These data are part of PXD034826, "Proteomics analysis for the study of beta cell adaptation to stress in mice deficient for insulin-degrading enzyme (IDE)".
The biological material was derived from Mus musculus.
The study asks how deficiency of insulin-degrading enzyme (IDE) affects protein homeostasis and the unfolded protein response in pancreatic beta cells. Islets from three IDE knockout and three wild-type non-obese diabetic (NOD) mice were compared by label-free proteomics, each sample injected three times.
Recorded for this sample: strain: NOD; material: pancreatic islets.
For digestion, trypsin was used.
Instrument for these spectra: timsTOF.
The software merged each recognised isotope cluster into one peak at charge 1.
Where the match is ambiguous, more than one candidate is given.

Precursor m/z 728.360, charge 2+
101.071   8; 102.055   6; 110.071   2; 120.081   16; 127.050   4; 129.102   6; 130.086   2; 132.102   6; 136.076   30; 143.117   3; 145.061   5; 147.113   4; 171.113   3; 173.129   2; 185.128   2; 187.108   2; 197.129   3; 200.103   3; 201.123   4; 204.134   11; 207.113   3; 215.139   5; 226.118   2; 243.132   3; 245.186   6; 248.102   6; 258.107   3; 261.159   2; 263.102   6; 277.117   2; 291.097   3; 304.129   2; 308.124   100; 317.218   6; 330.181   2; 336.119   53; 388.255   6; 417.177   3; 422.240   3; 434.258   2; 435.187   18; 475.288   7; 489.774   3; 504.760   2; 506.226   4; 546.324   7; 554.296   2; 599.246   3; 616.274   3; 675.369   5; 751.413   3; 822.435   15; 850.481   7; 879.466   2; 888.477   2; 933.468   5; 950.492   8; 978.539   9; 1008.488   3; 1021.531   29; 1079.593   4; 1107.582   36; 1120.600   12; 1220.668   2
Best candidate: (cam)-DYVAQFEASALGK
Assignment confidence: 0.50
Other possibilities: D(cam)YVAQFEASALGK (prob. 0.20); anything else (prob. 0.30)
Observed mass: 1454.705 Da
Marked peaks for the first candidate:
- imm Q, 101.07
- imm E, 102.06
- imm F, 120.08
- y1-H2O+, 129.10
- y1-NH3+, 130.09
- imm Y, 136.08
- int(VA-CO), 143.12
- a1+, 145.06
- y1+, 147.11
- int(VA), 171.11
- int(AL), 185.13
- y2-NH3+, 187.11
- int(AQ), 200.10
- y2+, 204.13
- int(FE), 277.12
- a2+, 308.12
- y3+, 317.22
- b2+, 336.12
- y4+, 388.26
- b3-H2O+, 417.18
- b3+, 435.19
- y5+, 475.29
- b4+, 506.23
- y6+, 546.32
- b5-H2O+, 616.27
- y7+, 675.37
- y8+, 822.44
- y9-NH3+, 933.47
- y9+, 950.49
- y10+, 1021.53
- y11+, 1120.60